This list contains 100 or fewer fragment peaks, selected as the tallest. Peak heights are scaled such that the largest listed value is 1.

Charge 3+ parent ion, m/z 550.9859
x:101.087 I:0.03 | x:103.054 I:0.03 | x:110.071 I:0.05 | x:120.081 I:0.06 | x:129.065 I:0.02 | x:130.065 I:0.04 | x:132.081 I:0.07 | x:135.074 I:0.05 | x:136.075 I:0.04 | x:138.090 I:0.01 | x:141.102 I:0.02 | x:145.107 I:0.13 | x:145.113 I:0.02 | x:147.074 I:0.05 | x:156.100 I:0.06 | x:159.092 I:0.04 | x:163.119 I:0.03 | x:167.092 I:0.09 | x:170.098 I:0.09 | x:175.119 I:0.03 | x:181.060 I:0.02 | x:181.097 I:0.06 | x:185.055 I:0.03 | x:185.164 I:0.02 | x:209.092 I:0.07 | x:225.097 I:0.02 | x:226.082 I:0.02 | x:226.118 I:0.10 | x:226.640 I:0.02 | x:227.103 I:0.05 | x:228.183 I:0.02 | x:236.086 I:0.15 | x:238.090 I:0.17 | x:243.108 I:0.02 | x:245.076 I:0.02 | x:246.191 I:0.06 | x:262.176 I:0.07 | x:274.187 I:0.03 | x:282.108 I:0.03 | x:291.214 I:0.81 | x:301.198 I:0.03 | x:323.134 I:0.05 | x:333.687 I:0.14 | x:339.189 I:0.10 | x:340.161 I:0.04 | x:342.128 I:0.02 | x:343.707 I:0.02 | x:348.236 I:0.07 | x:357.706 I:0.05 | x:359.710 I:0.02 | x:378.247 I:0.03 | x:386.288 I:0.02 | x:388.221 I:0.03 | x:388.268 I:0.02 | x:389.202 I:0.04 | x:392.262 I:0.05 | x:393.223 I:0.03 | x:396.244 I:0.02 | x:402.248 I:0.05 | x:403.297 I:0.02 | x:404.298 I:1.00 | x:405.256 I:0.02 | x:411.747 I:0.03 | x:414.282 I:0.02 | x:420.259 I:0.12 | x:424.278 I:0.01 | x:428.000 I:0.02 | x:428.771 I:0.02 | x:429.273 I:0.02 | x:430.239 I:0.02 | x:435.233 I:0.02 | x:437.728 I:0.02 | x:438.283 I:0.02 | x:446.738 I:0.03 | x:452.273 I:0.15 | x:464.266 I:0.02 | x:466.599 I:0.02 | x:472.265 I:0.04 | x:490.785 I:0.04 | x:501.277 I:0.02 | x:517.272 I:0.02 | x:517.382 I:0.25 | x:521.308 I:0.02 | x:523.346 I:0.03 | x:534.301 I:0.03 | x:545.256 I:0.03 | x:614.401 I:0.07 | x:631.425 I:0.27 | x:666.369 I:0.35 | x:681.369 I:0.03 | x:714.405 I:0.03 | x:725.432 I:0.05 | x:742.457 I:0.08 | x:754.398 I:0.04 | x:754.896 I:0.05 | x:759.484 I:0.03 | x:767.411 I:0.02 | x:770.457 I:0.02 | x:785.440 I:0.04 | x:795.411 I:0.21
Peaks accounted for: 291.214 -> y1 +K(+144.10) | 404.298 -> y2 +I | 517.382 -> y3 +L | 631.425 -> y4 +N | 759.484 -> y5 +Q | 428.771 -> y6²⁺ +P | 339.189 -> b1 +(+144.10)-H(+57.02) | 170.098 -> b1²⁺ | 452.273 -> b2 +L | 226.640 -> b2²⁺ | 666.369 -> b4 +VD | 333.687 -> b4²⁺ | 795.411 -> b5 +E | 446.738 -> b6²⁺ +P | 274.187 -> y1-NH3 | 386.288 -> y2-H2O | 614.401 -> y4-NH3 | 742.457 -> y5-NH3 | 420.259 -> y6-NH3²⁺ | 389.202 -> b5-H2O²⁺ | 437.728 -> b6-H2O²⁺ | 424.278 -> a2 | 523.346 -> a3 | 767.411 -> a5 | 209.092 -> internal EP-H2O | 226.118 -> internal PQ | 227.103 -> internal EP | 243.108 -> internal QN | 245.076 -> internal DE | 340.161 -> internal PQN | 342.128 -> internal DEP | 110.071 -> Imm-H | 145.107 -> tag ion | 429.273 -> y6²⁺ iso1
Top hit: (+144.10)-H(+57.02)LVDEPQNLIK(+144.10)
Estimated probability: 90%
Not ruled out: -
Mods: an iTRAQ 4-plex tag on the N-terminus, carbamidomethylation on H1 and an iTRAQ 4-plex tag on K11
Chemical formula: C68[13C]6H123N19[15N]2O21
Error: +0.9 ppm
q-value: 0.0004
Organism: Bos taurus
Observed mass: 1649.936 Da
Order taken from the database: V3-D4

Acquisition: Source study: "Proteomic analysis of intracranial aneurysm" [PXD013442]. Sample species: Homo sapiens. Sample conditions: material: brain vessel tissue; groups in itraq mix: control and three intracranial aneurysm subgroups (pooled). Digestion was done with trypsin. Measured on LTQ Orbitrap (HCD).